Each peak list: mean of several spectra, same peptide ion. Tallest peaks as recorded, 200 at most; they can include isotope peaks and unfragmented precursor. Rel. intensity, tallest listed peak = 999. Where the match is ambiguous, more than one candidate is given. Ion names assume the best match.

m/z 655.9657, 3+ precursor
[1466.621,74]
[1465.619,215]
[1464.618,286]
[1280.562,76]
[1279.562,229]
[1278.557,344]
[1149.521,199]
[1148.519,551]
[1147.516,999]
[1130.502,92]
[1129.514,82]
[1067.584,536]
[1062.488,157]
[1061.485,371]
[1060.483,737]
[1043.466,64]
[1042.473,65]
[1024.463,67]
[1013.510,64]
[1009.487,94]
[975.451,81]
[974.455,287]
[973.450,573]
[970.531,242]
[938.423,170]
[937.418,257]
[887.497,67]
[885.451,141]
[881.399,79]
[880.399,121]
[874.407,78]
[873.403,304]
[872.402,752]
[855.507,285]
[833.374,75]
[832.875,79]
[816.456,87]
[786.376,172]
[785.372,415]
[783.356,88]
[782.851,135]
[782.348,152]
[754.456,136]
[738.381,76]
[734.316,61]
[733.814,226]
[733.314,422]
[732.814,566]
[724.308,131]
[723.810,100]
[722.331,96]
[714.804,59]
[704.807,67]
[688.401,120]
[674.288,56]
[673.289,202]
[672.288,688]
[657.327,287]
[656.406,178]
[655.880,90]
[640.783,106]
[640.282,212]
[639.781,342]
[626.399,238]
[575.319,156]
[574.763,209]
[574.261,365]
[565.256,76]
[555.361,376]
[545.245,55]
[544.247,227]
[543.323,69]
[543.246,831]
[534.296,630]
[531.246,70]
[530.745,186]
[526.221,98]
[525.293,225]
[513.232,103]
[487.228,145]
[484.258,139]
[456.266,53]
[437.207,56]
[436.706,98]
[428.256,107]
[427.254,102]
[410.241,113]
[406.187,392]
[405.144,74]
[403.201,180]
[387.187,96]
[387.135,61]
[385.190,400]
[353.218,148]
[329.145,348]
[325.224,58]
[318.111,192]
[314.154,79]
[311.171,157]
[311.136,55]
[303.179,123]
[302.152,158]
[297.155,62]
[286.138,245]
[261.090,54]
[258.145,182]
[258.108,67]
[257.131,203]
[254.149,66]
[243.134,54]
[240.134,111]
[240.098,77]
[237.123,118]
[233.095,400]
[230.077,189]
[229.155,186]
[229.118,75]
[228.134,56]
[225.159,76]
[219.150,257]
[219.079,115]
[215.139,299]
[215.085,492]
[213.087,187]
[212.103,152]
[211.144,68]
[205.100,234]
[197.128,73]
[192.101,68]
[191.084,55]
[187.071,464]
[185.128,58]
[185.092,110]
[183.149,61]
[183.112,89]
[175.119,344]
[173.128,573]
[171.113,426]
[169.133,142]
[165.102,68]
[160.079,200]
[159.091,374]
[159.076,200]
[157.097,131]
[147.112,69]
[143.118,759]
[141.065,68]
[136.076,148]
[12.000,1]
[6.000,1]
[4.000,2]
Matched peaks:
| m/z | ion |
|---|---|
| 175.119 | y(1)+ |
| 303.179 | y(2)+ |
| 406.187 | y(3)+ |
| 543.246 | y(4)+ |
| 672.288 | y(5)+ |
| 785.372 | y(6)+ |
| 872.402 | y(7)+ |
| 436.706 | y(7)++ |
| 973.450 | y(8)+ |
| 487.228 | y(8)++ |
| 1060.483 | y(9)+ |
| 530.745 | y(9)++ |
| 1147.516 | y(10)+ |
| 574.261 | y(10)++ |
| 1278.557 | y(11)+ |
| 639.781 | y(11)++ |
| 1464.618 | y(13)+ |
| 732.814 | y(13)++ |
| 782.348 | y(14)++ |
| 832.875 | y(15)++ |
| 171.113 | b(2)+ |
| 302.152 | b(3)+ |
| 403.201 | b(4)+ |
| 526.221 | y(4)-NH3+ |
| 1042.473 | y(9)-H2O+ |
| 1129.514 | y(10)-H2O+ |
| 565.256 | y(10)-H2O++ |
| 723.810 | y(13)-H2O++ |
| 385.190 | b(4)-H2O+ |
| 484.258 | b(5)-H2O+ |
| 143.118 | a(2)+ |
| 157.097 | VG internal |
| 159.076 | GE-CO internal |
| 187.071 | GE internal |
| 191.084 | MS-CO internal |
| 205.100 | MT-CO internal |
| 215.085 | MT-H2O internal |
| 215.139 | LE-CO internal |
| 219.079 | MS internal |
| 233.095 | MT internal |
| 240.134 | TVG-H2O internal |
| 243.134 | LE internal |
| 258.145 | TVG internal |
| 261.090 | EM internal |
| 286.138 | VGE internal |
| 318.111 | GEM internal |
| 387.187 | TVGE internal |
| 405.144 | GEMS internal |
| 437.207 | y(7)++ M+1 |
| 531.246 | y(9)++ M+1 |
| 544.247 | y(4)+ M+1 |
| 545.245 | y(4)+ M+2 |
| 574.763 | y(10)++ M+1 |
| 640.282 | y(11)++ M+1 |
| 640.783 | y(11)++ M+2 |
| 673.289 | y(5)+ M+1 |
| 674.288 | y(5)+ M+2 |
| 724.308 | y(13)-H2O++ M+1 |
| 733.314 | y(13)++ M+1 |
| 733.814 | y(13)++ M+2 |
| 734.316 | y(13)++ M+3 |
| 782.851 | y(14)++ M+1 |
| 783.356 | y(14)++ M+2 |
| 786.376 | y(6)+ M+1 |
| 833.374 | y(15)++ M+1 |
| 873.403 | y(7)+ M+1 |
| 874.407 | y(7)+ M+2 |
| 974.455 | y(8)+ M+1 |
| 975.451 | y(8)+ M+2 |
| 1043.466 | y(9)-H2O+ M+1 |
| 1061.485 | y(9)+ M+1 |
| 1062.488 | y(9)+ M+2 |
| 1130.502 | y(10)-H2O+ M+1 |
| 1148.519 | y(10)+ M+1 |
| 1149.521 | y(10)+ M+2 |
| 1279.562 | y(11)+ M+1 |
| 1280.562 | y(11)+ M+2 |
| 1465.619 | y(13)+ M+1 |
| 1466.621 | y(13)+ M+2 |
Peptide call: GLMTVGEMSSTSLEHCQR
Certainty: 0.99
Modified residues: none
Calculated monoisotopic mass: 1964.8754 Da
Intensity explained: 65%
Backbone bonds with an ion: 15 of 17
Protein's organism: Escherichia coli

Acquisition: Species: Escherichia coli. Fragmentation was carried out by HCD.